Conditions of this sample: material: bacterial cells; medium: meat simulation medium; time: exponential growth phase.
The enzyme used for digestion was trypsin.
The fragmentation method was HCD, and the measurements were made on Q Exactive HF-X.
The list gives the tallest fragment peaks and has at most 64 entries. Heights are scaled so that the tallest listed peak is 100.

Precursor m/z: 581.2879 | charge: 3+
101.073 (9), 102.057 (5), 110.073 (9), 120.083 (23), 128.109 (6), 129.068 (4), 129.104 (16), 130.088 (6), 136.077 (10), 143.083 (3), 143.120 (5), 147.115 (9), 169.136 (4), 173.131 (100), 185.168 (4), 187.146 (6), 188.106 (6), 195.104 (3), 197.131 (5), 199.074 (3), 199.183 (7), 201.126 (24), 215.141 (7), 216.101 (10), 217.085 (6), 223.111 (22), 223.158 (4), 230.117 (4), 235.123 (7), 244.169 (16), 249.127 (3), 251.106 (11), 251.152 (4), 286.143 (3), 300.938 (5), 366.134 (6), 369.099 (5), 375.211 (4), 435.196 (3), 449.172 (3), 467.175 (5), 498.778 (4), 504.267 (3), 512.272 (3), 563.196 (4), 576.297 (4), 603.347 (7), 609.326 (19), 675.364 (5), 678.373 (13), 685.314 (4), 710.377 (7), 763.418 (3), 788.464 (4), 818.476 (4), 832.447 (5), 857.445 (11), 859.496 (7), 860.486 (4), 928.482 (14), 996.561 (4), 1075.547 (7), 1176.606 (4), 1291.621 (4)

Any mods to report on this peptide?
No modification to report.

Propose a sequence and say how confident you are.
TVSYDTFAFTPHMPK
How sure: 99%

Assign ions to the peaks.
110.073 = imm. H, 120.083 = imm. F, 129.104 = y1-H2O, 130.088 = y1-NH3, 136.077 = imm. Y, 147.115 = y1, 173.131 = a2, 199.074 = internal-DT-H2O, 201.126 = b2, 217.085 = internal-DT, 223.111 = internal-SY-CO, 235.123 = internal-PH, 244.169 = y2, 249.127 = internal-TF, 251.106 = internal-SY, 366.134 = internal-SYD, 375.211 = y3, 435.196 = internal-DTFA, 512.272 = y4, 609.326 = y5, 710.377 = y6, 857.445 = y7, 928.482 = y8, 1075.547 = y9, 1176.606 = y10, 1291.621 = y11

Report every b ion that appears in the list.
b2.

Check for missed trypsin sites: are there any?
Count: 0.

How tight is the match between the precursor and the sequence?
The error is +13.6 ppm relative to the theoretical m/z of 581.2800.

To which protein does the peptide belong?
Glycoside hydrolase family 13 protein (MX635_04030, A0AAW8RD57, Carnobacterium divergens), residues 295 to 309 (other genes whose proteins hold it: 2).